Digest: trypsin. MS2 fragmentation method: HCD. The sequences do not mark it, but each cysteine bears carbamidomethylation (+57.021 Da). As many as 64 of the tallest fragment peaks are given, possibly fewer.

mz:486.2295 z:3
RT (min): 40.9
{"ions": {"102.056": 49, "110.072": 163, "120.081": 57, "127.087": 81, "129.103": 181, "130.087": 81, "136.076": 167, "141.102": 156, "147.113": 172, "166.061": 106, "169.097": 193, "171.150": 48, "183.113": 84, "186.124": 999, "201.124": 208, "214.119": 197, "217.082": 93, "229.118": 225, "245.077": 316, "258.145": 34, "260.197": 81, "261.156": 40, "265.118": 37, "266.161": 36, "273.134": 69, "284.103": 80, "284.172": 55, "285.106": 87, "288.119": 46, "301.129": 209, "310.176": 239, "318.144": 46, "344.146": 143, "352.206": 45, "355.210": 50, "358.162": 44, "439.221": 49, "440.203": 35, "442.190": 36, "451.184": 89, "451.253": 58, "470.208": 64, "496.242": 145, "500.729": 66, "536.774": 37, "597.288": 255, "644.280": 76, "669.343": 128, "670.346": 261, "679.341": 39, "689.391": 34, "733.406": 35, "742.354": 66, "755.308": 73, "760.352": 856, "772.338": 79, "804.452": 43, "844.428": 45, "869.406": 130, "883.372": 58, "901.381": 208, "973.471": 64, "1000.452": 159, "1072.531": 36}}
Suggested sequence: IDEVVEQCEAHK
Chance of being right: 0.99
Next best: none in contention
Modified residues: only the fixed ones
Formula: C60H97N17O23S
Mass error: +0.2 ppm
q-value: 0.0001
Residues whose order the peaks leave open: I1-D2, C8-E9
Fragment matches:
mz,ion
229.118,b(2)
201.124,a(2)
901.381,y(7)
129.103,y(1)-18
147.113,y(1)
110.072,H immonium
1000.452,y(8)
344.146,internal DEV
130.087,y(1)-17
772.338,y(6)
644.280,y(5)
755.308,y(6)-17
500.729,y(8)^2+
883.372,y(7)-18
284.172,y(2)
355.210,y(3)
439.221,b(4)-18
102.056,E immonium
358.162,b(3)
266.161,y(2)-18
442.190,y(7)-18^2+